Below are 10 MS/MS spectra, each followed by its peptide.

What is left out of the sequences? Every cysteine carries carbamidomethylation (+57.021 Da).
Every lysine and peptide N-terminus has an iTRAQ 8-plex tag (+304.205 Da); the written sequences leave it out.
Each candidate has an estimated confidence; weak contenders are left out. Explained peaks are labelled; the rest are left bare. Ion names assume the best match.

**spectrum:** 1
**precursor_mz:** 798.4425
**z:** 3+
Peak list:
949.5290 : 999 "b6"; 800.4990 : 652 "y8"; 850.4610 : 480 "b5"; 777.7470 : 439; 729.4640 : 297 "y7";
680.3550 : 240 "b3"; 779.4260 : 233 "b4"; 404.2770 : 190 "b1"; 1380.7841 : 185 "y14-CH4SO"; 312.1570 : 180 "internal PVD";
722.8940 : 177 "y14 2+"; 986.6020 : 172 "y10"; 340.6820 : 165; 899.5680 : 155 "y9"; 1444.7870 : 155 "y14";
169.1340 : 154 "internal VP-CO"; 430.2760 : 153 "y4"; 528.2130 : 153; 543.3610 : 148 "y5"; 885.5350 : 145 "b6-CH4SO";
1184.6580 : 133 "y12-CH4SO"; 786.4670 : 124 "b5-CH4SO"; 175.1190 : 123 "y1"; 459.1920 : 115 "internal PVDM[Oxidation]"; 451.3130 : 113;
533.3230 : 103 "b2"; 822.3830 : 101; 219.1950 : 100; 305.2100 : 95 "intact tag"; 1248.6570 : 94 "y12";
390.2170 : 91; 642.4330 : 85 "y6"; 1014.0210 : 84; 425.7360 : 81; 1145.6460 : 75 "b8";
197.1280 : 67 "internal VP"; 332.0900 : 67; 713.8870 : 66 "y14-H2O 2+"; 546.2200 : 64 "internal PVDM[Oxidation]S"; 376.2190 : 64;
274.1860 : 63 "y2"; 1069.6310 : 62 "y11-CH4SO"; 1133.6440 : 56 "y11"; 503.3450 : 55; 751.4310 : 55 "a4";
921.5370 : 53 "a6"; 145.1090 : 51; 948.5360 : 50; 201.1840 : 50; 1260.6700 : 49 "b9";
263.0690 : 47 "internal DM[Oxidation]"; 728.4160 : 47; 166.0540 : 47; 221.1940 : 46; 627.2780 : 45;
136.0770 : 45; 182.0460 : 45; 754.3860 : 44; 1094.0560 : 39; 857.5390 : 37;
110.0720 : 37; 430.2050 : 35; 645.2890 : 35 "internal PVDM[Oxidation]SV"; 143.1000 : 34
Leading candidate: VEM[Oxidation]VAVPVDM[Oxidation]SVASVLGVVR, confident
Intensity explained: 74%; Backbone bonds with an ion: 17 of 19; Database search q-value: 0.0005

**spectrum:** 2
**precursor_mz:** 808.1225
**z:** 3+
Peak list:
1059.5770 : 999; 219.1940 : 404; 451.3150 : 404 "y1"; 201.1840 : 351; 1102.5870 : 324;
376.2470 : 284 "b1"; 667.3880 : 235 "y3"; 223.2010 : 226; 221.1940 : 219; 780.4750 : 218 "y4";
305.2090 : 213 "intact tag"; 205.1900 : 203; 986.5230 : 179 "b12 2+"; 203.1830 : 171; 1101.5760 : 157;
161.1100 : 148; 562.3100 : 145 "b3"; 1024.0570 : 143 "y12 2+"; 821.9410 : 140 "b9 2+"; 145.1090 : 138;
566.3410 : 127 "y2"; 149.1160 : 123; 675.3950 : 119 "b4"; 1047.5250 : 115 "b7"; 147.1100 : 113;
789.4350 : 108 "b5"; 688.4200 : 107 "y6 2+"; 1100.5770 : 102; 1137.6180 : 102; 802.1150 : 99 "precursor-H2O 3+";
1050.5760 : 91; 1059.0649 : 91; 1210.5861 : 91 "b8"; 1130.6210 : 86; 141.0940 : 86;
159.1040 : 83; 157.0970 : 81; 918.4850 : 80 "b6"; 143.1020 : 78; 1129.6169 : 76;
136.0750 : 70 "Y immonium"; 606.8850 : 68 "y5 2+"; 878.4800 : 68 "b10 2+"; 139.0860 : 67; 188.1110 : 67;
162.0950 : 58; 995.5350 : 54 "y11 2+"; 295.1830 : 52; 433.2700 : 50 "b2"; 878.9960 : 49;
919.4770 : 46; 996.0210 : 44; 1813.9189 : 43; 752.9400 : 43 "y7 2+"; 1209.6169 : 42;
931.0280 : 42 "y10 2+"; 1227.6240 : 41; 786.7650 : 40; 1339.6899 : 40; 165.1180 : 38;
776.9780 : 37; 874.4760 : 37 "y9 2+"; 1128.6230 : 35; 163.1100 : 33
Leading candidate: AGELNEEYKLTDK, confident
Intensity explained: 38%; Backbone bonds with an ion: 12 of 12; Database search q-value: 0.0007

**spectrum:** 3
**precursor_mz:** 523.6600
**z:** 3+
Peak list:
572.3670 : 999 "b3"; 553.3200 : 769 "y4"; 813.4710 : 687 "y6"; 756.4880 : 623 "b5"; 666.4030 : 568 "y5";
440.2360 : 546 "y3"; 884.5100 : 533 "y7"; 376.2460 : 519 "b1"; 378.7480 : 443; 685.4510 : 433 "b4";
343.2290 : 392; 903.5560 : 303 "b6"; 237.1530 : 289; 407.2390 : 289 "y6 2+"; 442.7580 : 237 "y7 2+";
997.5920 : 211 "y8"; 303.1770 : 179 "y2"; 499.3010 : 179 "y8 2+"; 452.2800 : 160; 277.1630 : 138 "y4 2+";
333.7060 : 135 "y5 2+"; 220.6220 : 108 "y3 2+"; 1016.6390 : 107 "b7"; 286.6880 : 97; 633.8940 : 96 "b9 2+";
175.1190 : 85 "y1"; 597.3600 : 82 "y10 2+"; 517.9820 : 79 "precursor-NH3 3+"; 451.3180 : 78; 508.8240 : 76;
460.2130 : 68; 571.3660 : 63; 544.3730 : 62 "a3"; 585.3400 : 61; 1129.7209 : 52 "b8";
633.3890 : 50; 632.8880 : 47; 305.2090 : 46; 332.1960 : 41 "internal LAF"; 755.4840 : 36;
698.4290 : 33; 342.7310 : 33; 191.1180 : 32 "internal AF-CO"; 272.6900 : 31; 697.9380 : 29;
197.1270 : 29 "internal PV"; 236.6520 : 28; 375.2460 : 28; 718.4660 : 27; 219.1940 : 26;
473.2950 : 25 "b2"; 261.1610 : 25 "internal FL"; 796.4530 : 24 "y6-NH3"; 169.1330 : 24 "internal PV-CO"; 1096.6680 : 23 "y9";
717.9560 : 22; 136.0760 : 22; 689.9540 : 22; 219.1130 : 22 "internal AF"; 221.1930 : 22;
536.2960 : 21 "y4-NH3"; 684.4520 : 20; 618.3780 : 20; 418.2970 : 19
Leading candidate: APVLAFLIHQR, confident
Intensity explained: 78%; Backbone bonds with an ion: 10 of 10; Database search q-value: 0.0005

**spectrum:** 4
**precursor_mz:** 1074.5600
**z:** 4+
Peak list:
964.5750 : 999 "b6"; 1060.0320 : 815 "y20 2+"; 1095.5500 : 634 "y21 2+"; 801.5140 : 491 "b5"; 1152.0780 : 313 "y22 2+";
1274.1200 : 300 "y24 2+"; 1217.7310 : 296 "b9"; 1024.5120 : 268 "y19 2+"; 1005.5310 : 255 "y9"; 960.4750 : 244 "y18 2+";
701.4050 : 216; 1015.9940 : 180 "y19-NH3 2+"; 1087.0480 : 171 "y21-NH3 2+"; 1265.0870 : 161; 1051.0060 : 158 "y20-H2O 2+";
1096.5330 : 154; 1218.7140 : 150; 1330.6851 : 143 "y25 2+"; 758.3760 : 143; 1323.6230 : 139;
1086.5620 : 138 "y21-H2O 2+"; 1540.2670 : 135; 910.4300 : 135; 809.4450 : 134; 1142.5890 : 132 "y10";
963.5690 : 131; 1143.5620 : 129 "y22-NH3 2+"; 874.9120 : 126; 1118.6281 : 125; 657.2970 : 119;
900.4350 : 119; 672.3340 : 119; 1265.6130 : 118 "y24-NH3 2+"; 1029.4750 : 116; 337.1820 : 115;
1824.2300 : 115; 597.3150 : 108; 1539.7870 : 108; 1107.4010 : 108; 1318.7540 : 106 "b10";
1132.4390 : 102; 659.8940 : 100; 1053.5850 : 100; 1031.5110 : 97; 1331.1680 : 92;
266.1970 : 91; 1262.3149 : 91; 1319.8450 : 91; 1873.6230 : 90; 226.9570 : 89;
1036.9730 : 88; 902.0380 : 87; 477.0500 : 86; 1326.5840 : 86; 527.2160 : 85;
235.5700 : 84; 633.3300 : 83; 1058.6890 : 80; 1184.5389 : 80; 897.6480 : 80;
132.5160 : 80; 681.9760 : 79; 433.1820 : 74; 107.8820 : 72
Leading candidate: VIQGVYPGVTTSELDELAAQTAASFATQHPDYSILAAR, fairly confident
Intensity explained: 55%; Backbone bonds with an ion: 13 of 37; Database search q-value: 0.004

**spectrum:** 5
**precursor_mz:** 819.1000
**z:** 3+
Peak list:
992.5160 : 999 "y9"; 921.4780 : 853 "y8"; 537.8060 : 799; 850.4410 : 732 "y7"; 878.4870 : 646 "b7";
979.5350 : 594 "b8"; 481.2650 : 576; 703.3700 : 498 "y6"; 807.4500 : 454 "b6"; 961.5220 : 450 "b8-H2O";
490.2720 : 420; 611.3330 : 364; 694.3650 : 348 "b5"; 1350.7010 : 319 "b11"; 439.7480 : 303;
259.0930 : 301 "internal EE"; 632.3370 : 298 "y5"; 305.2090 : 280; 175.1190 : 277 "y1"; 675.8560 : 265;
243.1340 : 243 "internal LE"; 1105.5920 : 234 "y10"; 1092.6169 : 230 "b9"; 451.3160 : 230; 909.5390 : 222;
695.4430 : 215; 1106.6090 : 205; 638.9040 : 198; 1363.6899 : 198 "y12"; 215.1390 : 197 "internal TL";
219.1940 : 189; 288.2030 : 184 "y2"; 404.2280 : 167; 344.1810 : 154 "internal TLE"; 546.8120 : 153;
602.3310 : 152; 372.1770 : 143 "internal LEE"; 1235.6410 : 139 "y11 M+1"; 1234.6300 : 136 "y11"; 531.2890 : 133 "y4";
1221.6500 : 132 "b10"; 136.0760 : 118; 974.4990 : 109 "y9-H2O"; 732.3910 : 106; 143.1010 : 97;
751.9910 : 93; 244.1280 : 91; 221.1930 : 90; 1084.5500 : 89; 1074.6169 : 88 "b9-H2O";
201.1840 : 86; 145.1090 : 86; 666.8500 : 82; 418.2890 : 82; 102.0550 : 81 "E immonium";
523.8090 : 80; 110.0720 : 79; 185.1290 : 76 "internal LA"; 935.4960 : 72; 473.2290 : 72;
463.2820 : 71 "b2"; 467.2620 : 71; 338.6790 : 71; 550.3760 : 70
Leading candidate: SASSGLATLEEIAAFATNELR, confident
Intensity explained: 60%; Backbone bonds with an ion: 16 of 20; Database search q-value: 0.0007

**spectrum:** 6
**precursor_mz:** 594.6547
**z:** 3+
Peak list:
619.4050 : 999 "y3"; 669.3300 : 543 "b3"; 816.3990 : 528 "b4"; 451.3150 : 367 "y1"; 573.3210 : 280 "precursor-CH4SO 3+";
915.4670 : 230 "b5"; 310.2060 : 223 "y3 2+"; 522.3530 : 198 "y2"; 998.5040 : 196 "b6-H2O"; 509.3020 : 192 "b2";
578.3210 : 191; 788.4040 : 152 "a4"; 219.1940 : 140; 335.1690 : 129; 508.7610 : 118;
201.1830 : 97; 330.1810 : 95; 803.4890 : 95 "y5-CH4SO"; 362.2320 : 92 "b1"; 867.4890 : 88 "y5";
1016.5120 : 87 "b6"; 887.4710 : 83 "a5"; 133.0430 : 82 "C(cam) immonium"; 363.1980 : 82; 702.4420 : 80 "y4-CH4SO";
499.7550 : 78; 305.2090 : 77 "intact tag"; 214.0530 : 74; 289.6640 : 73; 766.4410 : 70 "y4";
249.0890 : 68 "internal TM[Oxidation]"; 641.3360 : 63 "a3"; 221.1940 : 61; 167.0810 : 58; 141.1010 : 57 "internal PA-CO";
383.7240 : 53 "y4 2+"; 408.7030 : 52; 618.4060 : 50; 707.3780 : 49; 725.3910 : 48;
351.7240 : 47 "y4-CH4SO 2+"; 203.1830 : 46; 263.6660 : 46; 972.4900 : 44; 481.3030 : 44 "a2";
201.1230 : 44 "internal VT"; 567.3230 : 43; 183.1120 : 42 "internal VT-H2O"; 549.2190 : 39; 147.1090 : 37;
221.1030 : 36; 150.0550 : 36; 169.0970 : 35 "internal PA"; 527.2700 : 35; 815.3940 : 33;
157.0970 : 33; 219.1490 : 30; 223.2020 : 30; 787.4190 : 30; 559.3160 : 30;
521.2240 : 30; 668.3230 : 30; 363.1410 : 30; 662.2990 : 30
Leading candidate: GFCFVTM[Oxidation]PAK, confident
Intensity explained: 71%; Backbone bonds with an ion: 9 of 9; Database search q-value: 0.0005

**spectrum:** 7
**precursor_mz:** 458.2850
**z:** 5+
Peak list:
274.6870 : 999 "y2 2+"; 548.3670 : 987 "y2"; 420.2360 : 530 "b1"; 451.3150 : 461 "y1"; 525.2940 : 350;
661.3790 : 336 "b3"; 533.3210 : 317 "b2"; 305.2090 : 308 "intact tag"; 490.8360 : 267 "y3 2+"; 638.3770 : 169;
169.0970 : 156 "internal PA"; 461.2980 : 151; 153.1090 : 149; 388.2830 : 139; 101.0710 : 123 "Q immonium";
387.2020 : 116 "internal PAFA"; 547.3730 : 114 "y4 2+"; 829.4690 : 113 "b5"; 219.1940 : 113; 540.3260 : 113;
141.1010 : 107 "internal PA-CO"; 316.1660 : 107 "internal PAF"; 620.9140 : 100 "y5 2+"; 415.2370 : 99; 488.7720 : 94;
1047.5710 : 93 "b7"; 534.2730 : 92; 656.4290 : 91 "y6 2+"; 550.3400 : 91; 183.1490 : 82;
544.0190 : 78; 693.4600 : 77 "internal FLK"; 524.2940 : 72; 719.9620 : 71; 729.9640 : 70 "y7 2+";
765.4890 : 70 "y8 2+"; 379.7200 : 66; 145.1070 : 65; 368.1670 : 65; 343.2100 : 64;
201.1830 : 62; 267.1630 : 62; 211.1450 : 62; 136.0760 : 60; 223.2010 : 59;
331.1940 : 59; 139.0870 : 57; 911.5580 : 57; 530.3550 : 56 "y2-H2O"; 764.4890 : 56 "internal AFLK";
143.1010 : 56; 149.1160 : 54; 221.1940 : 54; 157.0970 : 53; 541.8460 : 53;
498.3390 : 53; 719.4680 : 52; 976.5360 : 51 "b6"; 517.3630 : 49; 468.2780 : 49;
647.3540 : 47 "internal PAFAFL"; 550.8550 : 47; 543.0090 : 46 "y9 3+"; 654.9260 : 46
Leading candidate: DLQPAFAFLKPK, confident
Intensity explained: 65%; Backbone bonds with an ion: 11 of 11; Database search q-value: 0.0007

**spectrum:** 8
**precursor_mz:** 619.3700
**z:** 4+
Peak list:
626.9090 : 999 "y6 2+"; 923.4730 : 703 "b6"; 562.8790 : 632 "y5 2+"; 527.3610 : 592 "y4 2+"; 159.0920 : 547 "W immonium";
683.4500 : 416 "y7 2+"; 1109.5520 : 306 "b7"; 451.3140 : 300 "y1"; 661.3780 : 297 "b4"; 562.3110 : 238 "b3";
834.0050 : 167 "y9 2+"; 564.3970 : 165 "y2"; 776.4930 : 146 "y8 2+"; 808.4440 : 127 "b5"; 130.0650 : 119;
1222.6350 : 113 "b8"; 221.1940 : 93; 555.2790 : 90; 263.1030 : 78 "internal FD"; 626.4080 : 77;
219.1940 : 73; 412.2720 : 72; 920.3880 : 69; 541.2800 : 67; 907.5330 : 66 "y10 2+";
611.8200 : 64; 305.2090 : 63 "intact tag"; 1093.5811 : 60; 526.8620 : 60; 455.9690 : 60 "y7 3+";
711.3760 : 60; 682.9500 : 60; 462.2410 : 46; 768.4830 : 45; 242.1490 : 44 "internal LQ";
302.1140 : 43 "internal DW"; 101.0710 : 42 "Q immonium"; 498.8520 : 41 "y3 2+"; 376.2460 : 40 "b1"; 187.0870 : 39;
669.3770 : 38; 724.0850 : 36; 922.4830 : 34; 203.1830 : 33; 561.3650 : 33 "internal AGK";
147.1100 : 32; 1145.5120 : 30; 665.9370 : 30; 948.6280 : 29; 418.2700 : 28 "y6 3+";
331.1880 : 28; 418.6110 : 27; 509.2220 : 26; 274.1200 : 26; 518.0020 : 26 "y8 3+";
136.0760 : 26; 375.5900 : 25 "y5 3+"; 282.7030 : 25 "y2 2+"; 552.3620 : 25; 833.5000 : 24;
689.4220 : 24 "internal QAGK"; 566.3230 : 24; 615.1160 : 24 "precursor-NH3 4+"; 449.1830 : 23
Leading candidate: AGEVFDWLQAGKLK, confident
Intensity explained: 80%; Backbone bonds with an ion: 12 of 13; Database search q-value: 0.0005

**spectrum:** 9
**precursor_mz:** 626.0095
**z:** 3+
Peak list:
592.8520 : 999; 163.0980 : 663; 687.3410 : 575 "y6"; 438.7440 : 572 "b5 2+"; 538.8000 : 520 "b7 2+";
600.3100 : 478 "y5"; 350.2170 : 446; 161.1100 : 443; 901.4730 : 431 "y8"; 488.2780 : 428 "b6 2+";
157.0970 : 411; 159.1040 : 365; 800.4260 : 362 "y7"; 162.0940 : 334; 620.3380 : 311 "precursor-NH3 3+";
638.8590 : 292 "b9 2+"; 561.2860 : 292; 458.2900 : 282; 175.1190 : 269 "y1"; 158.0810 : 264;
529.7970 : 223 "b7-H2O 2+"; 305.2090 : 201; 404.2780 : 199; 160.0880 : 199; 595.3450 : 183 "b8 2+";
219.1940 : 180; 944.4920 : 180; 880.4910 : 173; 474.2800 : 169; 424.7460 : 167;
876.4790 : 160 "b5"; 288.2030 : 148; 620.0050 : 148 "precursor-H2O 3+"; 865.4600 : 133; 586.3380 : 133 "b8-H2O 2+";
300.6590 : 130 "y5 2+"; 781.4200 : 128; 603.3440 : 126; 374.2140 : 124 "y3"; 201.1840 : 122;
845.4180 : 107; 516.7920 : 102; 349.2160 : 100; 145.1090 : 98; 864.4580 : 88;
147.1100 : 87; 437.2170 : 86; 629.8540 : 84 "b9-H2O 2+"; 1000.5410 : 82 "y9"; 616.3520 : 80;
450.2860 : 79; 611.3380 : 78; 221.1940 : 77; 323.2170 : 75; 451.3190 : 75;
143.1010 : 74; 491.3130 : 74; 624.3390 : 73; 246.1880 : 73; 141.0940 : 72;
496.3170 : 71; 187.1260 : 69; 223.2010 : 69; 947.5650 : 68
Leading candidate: RTGEQVTLSPEQAR, confident
Intensity explained: 40%; Backbone bonds with an ion: 7 of 13; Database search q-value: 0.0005

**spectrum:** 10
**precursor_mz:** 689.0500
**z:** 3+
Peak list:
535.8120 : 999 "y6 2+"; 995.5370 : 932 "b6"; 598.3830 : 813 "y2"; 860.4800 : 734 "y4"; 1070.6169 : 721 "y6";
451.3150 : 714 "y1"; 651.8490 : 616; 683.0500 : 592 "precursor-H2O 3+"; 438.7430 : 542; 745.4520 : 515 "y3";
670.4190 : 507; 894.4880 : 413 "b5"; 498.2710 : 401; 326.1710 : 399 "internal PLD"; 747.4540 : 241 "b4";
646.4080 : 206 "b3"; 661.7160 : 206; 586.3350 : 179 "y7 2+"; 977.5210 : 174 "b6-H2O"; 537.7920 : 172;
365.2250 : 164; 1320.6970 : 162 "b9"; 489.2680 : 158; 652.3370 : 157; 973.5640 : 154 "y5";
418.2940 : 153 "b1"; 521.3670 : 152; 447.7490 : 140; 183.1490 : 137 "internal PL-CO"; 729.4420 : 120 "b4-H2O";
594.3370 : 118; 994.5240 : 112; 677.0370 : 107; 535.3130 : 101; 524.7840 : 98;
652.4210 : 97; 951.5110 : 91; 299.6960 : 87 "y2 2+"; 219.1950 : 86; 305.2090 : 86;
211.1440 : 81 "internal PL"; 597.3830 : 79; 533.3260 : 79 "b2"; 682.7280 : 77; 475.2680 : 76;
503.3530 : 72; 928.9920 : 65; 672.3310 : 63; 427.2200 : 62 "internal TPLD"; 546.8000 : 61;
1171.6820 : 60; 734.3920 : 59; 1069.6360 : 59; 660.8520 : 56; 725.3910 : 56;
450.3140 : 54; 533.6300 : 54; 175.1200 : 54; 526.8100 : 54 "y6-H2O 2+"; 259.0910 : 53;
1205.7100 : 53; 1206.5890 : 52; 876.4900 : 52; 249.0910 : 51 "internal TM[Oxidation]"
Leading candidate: LDLTM[Oxidation]TPLDFFK, confident
Intensity explained: 62%; Backbone bonds with an ion: 11 of 11; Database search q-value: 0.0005

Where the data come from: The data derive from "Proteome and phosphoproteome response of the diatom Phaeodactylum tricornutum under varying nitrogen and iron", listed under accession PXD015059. Sample species: Phaeodactylum tricornutum. The peptides result from digestion with trypsin. The experiment used LTQ Orbitrap Velos as its mass spectrometer.